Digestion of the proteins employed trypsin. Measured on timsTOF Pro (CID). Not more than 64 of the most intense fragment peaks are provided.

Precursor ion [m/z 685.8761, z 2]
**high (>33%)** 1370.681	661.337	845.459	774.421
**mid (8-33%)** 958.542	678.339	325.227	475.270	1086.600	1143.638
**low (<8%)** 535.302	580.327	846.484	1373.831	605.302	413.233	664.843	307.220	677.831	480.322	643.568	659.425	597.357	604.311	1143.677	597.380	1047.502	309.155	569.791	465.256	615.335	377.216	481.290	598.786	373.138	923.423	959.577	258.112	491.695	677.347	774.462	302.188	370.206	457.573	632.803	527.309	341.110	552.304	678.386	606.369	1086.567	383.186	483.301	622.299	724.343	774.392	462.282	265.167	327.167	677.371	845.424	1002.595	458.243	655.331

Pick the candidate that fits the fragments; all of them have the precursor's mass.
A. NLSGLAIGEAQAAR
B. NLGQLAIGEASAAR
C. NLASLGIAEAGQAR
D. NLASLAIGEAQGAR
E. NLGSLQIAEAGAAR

B, namely NLGQLAIGEASAAR.

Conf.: very strong, 99%
Assignments: internal-GEA = 258.112, y5-NH3 = 458.243, y5 = 475.270, y6 = 604.311, y7 = 661.337, p-NH3 2+ = 677.371, y8 = 774.421, y9 = 845.459, y10 = 958.542, y11 = 1086.600, y12 = 1143.638